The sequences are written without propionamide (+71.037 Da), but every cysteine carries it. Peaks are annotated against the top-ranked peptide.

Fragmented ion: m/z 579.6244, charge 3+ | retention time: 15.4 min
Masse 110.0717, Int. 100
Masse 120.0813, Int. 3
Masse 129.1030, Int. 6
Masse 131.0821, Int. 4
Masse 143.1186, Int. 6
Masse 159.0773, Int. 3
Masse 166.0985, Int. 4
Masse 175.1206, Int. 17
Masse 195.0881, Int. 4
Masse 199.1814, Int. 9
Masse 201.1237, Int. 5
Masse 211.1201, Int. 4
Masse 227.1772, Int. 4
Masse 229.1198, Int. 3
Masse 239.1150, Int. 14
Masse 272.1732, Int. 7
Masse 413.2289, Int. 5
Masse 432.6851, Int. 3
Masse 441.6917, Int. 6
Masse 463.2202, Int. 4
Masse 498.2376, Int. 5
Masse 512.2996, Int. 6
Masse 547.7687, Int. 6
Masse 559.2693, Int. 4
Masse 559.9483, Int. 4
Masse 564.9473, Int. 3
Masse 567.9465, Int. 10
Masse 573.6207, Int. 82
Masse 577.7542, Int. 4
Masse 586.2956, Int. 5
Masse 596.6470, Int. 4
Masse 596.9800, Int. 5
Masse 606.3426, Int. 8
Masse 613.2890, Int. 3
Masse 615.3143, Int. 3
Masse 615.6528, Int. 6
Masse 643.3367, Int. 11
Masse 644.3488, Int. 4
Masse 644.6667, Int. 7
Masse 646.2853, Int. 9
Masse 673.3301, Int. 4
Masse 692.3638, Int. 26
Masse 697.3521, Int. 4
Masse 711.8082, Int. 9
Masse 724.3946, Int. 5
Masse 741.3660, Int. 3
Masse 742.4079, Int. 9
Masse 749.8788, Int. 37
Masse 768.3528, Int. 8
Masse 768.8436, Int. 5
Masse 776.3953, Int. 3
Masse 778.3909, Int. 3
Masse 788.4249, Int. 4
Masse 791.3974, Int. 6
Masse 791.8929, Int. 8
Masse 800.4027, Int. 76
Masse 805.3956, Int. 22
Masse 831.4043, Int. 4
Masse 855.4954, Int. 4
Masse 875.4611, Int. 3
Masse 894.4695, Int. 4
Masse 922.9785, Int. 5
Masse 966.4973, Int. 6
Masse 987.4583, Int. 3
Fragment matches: 175.1206 -> y1 | 413.2289 -> y3 | 512.2996 -> y4 | 643.3367 -> y5 | 742.4079 -> y6 | 855.4954 -> y7 | 606.3426 -> y10(2+) | 692.3638 -> y12(2+) | 749.8788 -> y13(2+) | 800.4027 -> y14(2+) | 239.1150 -> b2 | 441.6917 -> b8(2+) | 498.2376 -> b9(2+) | 547.7687 -> b10(2+) | 613.2890 -> b11(2+) | 724.3946 -> y6-H2O | 741.3660 -> y13-NH3(2+) | 791.3974 -> y14-H2O(2+) | 791.8929 -> y14-NH3(2+) | 432.6851 -> b8-H2O(2+) | 211.1201 -> a2 | 573.6207 -> precursor-H2O(3+) | 201.1237 -> int(VT) | 110.0717 -> H immonium
Ranking:
#1 HTDGDRAEIVMVTHR [secure]
Modified residues: none; Chemical formula: C71H117N25O24S; Calculated mass: 1735.8424 Da; Precursor mass error: +5.2 ppm; Cleavages seen: 10 of 14; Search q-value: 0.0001; Neutral mass: 1735.851 Da; Residues the ladder does not order: G4-D5, R6-E8, T13-H14

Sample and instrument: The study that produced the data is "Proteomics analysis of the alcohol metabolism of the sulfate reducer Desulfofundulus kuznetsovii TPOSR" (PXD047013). The biological material was derived from Desulfofundulus sp. TPOSR. Experimental condition: strain: TPOSR (DSM 110707); genome: GCF_011393055.1; material: cells; treatment: lactate (20 mM) as electron donor; time: mid-exponential phase. Protein cleavage by trypsin. The peptide ions were fragmented by HCD; the mass spectrometer was Orbitrap Exploris 480.